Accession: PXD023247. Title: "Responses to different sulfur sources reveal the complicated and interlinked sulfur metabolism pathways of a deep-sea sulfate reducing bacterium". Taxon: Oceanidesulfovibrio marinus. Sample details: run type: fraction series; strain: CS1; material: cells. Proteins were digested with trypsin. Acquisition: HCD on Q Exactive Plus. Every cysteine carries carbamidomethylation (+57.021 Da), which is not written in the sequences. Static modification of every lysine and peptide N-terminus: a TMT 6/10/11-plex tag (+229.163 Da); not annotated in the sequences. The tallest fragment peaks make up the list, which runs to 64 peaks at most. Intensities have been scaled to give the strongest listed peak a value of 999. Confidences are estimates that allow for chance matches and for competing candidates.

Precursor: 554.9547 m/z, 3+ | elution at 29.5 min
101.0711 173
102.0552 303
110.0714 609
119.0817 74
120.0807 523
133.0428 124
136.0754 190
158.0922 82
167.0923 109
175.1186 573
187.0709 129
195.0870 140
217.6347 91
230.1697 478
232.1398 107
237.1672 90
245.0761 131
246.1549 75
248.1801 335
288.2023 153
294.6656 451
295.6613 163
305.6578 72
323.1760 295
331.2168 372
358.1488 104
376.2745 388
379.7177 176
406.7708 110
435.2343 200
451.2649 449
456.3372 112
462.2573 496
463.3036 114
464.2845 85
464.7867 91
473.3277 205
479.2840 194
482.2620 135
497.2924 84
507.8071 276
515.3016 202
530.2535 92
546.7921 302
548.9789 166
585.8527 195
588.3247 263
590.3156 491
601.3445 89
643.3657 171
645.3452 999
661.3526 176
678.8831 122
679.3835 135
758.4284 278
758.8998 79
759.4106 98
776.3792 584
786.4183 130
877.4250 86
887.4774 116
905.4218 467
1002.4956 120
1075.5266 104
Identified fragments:
175.1186	y1
288.2023	y2
451.2649	y3
588.3247	y4
294.6656	y4(2+)
645.3452	y5
323.1760	y5(2+)
758.4284	y6
379.7177	y6(2+)
887.4774	y7
1002.4956	y8
331.2168	b1
462.2573	b2
590.3156	b3
661.3526	b4
776.3792	b5
905.4218	b6
1075.5266	b8
158.0922	y1-NH3
435.2343	y7-H2O(2+)
877.4250	a6
167.0923	int. GH-CO
187.0709	int. AD
195.0870	int. GH
245.0761	int. DE
358.1488	int. GHY
101.0711	imm(Q)
102.0552	imm(E)
110.0714	imm(H)
136.0754	imm(Y)
230.1697	intact tag
Leading candidate: TMQADELGHYIR
Confidence: 0.99
Mods: only the fixed ones; Calculated monoisotopic mass: 1661.8398 Da; Mass error: +1.5 ppm; Matched intensity: 64%; Bond coverage: 11 of 11; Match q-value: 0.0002; Order taken from the database: none